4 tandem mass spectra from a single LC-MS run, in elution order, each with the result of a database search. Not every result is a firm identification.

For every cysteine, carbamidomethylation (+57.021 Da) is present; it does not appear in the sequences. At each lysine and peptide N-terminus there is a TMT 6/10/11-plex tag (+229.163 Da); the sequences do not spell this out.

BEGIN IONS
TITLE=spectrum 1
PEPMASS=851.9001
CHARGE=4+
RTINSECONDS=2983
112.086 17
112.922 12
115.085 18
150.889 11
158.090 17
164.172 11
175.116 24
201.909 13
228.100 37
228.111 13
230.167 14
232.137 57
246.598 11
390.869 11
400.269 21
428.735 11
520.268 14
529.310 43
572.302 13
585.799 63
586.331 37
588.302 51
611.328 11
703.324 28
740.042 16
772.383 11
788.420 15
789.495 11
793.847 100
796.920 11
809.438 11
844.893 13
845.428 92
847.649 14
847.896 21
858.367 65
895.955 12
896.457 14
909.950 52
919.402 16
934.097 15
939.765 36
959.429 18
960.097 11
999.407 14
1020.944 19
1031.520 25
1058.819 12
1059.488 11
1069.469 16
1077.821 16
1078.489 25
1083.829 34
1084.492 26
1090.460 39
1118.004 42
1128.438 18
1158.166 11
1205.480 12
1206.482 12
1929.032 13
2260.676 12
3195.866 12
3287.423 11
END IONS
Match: GLEGPW(ox)ERPPPLDEPQRDGNSEDQVEGR - moderate, 65%; else GLEGP(ox)WERPPPLDEPQRDGNSEDQVEGR - very low, 5%; else something unlisted - very low, 30%
Positional isomers that this scan does not fully resolve.
Ion assignments under the best match:
112.086 R-NH3 immonium
158.090 y1-NH3
175.116 y1
230.167 cleaved tag
232.137 y2
400.269 b2
520.268 internal-PPPLD
529.310 b3
585.799 b8^2
586.331 b4
588.302 y5
703.324 y6
772.383 b18^3
793.847 y14^2
845.428 b13^2
847.649 p-NH3^4
847.896 p-NH3^4 M+1
858.367 y15^2
909.950 b14^2
919.402 y8
939.765 b23^3
959.429 y25^3
1020.944 y18^2
1069.469 y19^2
1090.460 y10
1118.004 y20^2
1205.480 y11
1206.482 y11 M+1

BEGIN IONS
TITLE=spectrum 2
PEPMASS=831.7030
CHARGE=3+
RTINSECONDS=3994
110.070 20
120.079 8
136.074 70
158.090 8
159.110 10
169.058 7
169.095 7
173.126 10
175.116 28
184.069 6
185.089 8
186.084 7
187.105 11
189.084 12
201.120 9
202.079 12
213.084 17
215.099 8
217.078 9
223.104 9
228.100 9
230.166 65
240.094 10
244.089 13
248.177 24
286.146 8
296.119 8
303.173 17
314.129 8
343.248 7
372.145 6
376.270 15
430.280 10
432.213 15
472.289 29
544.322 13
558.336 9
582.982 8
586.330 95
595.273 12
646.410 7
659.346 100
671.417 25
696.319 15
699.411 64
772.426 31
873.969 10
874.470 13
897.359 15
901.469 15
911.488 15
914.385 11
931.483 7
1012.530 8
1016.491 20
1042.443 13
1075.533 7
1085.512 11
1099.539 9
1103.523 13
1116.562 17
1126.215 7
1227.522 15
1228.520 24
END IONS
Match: TVNDLEDSYGQQW(diox)TYEQR - high, 90%
Error: -17.0 ppm
Protein: Sodium/potassium-transporting ATPase subunit alpha-3 (Atp1a3, Q6PIC6)
Ion assignments:
136.074 Y immonium
158.090 y1-NH3
175.116 y1
230.166 cleaved tag
286.146 y2-NH3
303.173 y2
430.280 b2
432.213 y3
544.322 b3
595.273 y4
659.346 b4
696.319 y5
772.426 b5
897.359 y6-NH3
901.469 b6
914.385 y6
1016.491 b7
1042.443 y7
1075.533 a8
1085.512 b8-H2O
1103.523 b8
1227.522 y9

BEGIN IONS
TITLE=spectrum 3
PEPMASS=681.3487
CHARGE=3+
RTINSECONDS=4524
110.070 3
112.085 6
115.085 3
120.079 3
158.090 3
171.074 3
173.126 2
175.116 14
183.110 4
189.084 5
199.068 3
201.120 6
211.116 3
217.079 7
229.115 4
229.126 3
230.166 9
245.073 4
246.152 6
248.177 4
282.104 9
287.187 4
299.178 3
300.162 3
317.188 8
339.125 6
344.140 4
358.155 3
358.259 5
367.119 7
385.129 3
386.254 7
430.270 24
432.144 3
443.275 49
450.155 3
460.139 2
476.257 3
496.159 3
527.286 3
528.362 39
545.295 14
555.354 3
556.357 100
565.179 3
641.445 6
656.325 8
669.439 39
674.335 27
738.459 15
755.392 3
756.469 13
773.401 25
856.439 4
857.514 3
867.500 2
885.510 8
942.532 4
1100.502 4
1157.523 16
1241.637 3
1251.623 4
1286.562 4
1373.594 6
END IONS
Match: GVGIISEGN(-nh3)ETVEDIAAR - moderate, 75%; else something unlisted - very low, 25%
Ion assignments:
112.085 R-NH3 immonium
158.090 y1-NH3
173.126 internal-IS-CO
175.116 y1
183.110 internal-IS-H2O
189.084 internal-SE-CO
199.068 internal-SE-H2O
201.120 internal-IS
217.079 internal-SE
229.115 internal-VE
229.126 y2-NH3
230.166 cleaved tag
245.073 internal-ED
246.152 y2
287.187 b1
299.178 y3-H2O
300.162 y3-NH3
317.188 y3
344.140 internal-VED
358.155 internal-EDI
358.259 a2
385.129 internal-GN(-nh3)ET
386.254 b2
430.270 y4
443.275 b3
527.286 y5-H2O
528.362 a4
545.295 y5
556.357 b4
641.445 a5
656.325 y6-H2O
669.439 b5
674.335 y6
738.459 b6-H2O
755.392 y7-H2O
756.469 b6
773.401 y7
856.439 y8-H2O
857.514 a7
867.500 b7-H2O
885.510 b7
942.532 b8
1100.502 y10
1157.523 y11
1251.623 b11-H2O
1286.562 y12
1373.594 y13

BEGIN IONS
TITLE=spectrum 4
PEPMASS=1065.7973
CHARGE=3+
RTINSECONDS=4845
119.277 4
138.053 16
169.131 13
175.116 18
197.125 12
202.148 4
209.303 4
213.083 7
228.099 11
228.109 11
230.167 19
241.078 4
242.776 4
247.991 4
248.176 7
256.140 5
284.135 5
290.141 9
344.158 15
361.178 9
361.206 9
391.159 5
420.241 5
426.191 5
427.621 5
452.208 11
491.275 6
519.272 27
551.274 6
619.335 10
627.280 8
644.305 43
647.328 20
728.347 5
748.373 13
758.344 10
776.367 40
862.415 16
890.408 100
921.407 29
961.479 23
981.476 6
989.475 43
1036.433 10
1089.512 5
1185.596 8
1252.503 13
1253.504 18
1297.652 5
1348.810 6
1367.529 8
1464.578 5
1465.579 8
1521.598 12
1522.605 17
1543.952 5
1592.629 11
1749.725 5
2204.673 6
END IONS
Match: MSAQENVPVM(ox)N(deam)GVAGPDSEDYNPWADR - high, 85%; else something unlisted - very low, 15%
Error: -13.2 ppm
Protein: BAR/IMD domain-containing adapter protein 2 (Baiap2, Q8BKX1)
Ion assignments:
169.131 internal-VP-CO
175.116 y1
197.125 internal-VP
213.083 internal-PD
230.167 cleaved tag
256.140 internal-PW-CO
284.135 internal-PW
290.141 y2
344.158 internal-PVM(ox)
361.178 y3
361.206 b1
420.241 a2
491.275 a3
519.272 b3
619.335 a4
627.280 y5-NH3
644.305 y5
647.328 b4
748.373 a5
758.344 y6
776.367 b5
862.415 a6
890.408 b6
921.407 y7
961.479 a7
989.475 b7
1036.433 y8
1185.596 b9
1252.503 y10
1253.504 y10 M+1
1367.529 y11
1464.578 y12
1465.579 y12 M+1
1521.598 y13
1522.605 y13 M+1
1592.629 y14

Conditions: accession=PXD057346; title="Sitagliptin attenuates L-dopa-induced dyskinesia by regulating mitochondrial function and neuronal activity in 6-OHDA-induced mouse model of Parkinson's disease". Biological source: Mus musculus. Digestion enzyme: trypsin. Spectra from Orbitrap Exploris 240, fragmentation method HCD.